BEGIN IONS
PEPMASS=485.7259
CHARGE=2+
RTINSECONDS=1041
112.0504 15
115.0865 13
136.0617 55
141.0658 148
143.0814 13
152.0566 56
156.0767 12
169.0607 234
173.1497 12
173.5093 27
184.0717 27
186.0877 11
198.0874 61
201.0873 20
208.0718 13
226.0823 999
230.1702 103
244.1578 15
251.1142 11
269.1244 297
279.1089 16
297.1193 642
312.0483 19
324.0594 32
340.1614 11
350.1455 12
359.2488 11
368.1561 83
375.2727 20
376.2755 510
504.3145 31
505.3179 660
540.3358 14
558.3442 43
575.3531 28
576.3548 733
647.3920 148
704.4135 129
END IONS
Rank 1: [+42.0106]-S[+79.9663]GGAAEK[+229.1629] (99%)
Mods: acetylation on the N-terminus, phosphorylation on S1 and a TMT 6/10/11-plex tag on K7 | Share of listed intensity explained: 83% | Protein match: Serine/threonine-protein kinase WNK1 (WNK1, Q9H4A3) | Position in protein: 2-8 | Organism: Homo sapiens
Peak annotations: 226.0823: b3-H3PO4 | 576.3548: y3 | 505.3179: y2 | 297.1193: b4-H3PO4 | 376.2755: y1 | 169.0607: b2-H3PO4 | 647.3920: y4 | 704.4135: y5 | 230.1702: tag ion | 368.1561: b5-H3PO4 | 558.3442: y3-H2O | 324.0594: b3 | 201.0873: int(AE) | 143.0814: int(AA) | 115.0865: int(AA-CO) | 186.0877: int(GGA) | 359.2488: y1-NH3

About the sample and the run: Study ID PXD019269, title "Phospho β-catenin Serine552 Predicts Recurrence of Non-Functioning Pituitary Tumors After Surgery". Species: Homo sapiens. Experimental condition: material: pituitary tumour tissue; clinical group: non-functioning pituitary tumour; extract: TiO2 phosphopeptide enrichment; tmt channels: non-invasive/non-recurrent (126), invasive (127, 129), recurrent (130); fraction: bRPLC fraction 9. The proteins were cleaved with trypsin. Data were collected with HCD fragmentation on LTQ Orbitrap.